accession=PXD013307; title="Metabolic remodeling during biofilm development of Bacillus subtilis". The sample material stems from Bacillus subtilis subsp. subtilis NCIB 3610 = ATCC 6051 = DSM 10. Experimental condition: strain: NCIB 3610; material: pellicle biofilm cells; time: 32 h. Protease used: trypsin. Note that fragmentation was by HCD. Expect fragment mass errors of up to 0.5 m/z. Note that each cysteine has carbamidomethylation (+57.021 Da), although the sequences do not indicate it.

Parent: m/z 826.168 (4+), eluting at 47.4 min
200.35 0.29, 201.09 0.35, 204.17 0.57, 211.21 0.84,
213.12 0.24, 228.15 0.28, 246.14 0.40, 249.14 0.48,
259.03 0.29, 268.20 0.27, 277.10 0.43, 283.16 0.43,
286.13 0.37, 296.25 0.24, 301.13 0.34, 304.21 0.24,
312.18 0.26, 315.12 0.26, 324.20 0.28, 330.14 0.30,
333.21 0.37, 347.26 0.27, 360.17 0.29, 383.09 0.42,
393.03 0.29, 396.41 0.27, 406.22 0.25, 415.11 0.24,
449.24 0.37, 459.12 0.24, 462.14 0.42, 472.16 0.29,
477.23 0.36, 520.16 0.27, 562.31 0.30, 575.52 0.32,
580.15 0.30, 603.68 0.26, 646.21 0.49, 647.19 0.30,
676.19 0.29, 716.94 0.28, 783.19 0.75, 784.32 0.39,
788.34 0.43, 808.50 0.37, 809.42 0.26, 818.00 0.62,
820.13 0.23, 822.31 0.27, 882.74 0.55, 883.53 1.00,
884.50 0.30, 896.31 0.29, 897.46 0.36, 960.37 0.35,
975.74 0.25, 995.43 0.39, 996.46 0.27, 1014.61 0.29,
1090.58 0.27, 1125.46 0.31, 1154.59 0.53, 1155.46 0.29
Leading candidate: AKFEEAYGVEIDGKPGLDNIQMLHAIEEGK
Posterior probability: 99%
Molecular formula: C146H229N37O48S; Monoisotopic mass: 3300.6336 Da; Explained intensity: 33%; Bonds covered: 12 of 29; Organism: Bacillus subtilis; Observed mass: 3300.643 Da
Peaks accounted for:
204.17 → y2
315.12 → y3-H2O
330.14 → b3-NH3
333.21 → y3
347.26 → b3
459.12 → b4-NH3
462.14 → y4
646.21 → y6
676.19 → b6
783.19 → y7
784.32 → y7+i
818.00 → b15(2+)
882.74 → y16(2+)
896.31 → b8 or y8
960.37 → b18(2+)
975.74 → y18(2+)
995.43 → b9
996.46 → b9+i
1154.59 → y21(2+)